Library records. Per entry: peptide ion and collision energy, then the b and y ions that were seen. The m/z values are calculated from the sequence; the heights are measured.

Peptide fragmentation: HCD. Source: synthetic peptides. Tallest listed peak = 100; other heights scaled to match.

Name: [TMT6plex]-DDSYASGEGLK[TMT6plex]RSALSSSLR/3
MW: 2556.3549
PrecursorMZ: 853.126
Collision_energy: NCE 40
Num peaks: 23
175.119 100 y(1)
288.203 10 y(2)
345.197 52 b(1)
375.235 6 y(3)
460.224 69 b(2)
462.267 6 y(4)
547.256 19 b(3)
549.299 10 y(5)
662.383 5 y(6)
710.319 17 b(4)
733.420 12 y(7)
752.462 19 y(12)++
781.357 17 b(5)
820.452 20 y(8)
868.389 8 b(6)
924.529 5 y(16)++
925.410 4 b(7)
1049.576 15 y(18)++
1054.453 8 b(8)
1107.090 6 y(19)++
1111.474 5 b(9)
1192.129 10 b(19)++
1224.558 4 b(10)

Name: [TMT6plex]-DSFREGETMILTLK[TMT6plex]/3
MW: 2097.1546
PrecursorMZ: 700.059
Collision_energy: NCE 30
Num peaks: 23
345.197 27 b(1)
368.203 13 b(4)++
376.276 74 y(1)
432.229 5 b(2)
432.724 8 b(5)++
461.235 5 b(6)++
489.360 51 y(2)
525.756 43 b(7)++
576.280 19 b(8)++
590.407 83 y(3)
641.800 68 b(9)++
698.342 100 b(10)++
703.492 80 y(4)
754.884 78 b(11)++
805.408 33 b(12)++
816.576 20 y(5)
861.950 9 b(13)++
877.490 28 y(13)++
947.616 9 y(6)
1048.664 12 y(7)
1234.728 5 y(9)
1282.594 5 b(9)
1395.678 6 b(10)

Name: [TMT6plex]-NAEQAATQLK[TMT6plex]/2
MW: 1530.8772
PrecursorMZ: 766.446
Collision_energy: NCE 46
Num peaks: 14
344.213 100 b(1)
376.276 49 y(1)
415.250 54 b(2)
489.360 27 y(2)
544.293 88 b(3)
617.418 10 y(3)
672.351 78 b(4)
718.466 10 y(4)
743.389 43 b(5)
789.503 6 y(5)
814.426 21 b(6)
860.540 5 y(6)
915.473 8 b(7)
1043.532 5 b(8)

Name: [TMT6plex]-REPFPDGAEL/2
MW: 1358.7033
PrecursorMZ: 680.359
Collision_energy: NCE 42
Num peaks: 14
132.102 14 y(1)
261.145 2 y(2)
386.271 19 b(1)
428.748 12 b(5)++
486.261 100 b(6)++
514.772 43 b(7)++
550.290 15 b(8)++
612.367 3 b(3)
614.812 9 b(9)++
748.351 1 y(7)
759.435 12 b(4)
971.515 11 b(6)
1028.536 8 b(7)
1099.573 2 b(8)

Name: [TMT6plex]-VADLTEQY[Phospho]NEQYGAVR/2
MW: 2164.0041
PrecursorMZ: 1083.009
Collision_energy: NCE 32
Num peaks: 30
175.119 28 y(1)
274.187 5 y(2)
329.239 46 b(1)
345.224 5 y(3)
400.276 24 b(2)
402.246 15 y(4)
515.303 100 b(3)
565.309 11 y(5)
628.387 22 b(4)
693.368 15 y(6)
729.434 18 b(5)
822.410 5 y(7)
858.477 16 b(6)
936.453 6 y(8)
986.536 10 b(7)
1179.483 5 y(9)
1229.565 5 b(8)
1307.542 5 y(10)
1343.608 2 b(9)
1436.584 3 y(11)
1472.651 6 b(10)
1537.632 10 y(12)
1600.709 3 b(11)
1650.716 19 y(13)
1763.773 2 b(12)
1765.743 5 y(14)
1820.794 1 b(13)
1836.780 9 y(15)
1891.831 1 b(14)
1990.900 3 b(15)

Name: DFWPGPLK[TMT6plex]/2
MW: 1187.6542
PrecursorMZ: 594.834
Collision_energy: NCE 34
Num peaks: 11
263.103 7 b(2)
322.221 10 y(4)++
370.747 100 y(5)++
376.276 31 y(1)
449.182 4 b(3)
463.787 12 y(6)++
489.360 10 y(2)
586.413 28 y(3)
643.434 33 y(4)
740.487 78 y(5)
926.566 1 y(6)

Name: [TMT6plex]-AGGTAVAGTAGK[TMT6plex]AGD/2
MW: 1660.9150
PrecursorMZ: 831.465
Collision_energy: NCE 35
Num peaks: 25
301.207 55 b(1)
358.229 25 b(2)
415.250 25 b(3)
516.298 50 b(4)
587.335 100 b(5)
619.361 16 y(4)
676.383 48 y(5)
686.403 91 b(6)
700.917 99 b(12)++
736.435 54 b(13)++
747.420 37 y(6)
757.441 60 b(7)
764.946 37 b(14)++
814.462 25 b(8)
848.468 18 y(7)
905.489 66 y(8)
915.510 24 b(9)
976.526 76 y(9)
986.547 22 b(10)
1043.568 11 b(11)
1075.594 29 y(10)
1146.632 20 y(11)
1247.679 8 y(12)
1304.701 6 y(13)
1361.722 23 y(14)

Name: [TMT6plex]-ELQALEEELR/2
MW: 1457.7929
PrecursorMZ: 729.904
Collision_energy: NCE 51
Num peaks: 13
175.119 97 y(1)
288.203 51 y(2)
359.213 100 b(1)
417.246 8 y(3)
472.297 52 b(2)
546.288 7 y(4)
600.355 77 b(3)
671.393 41 b(4)
675.331 2 y(5)
784.477 8 b(5)
788.415 1 y(6)
859.452 2 y(7)
913.519 4 b(6)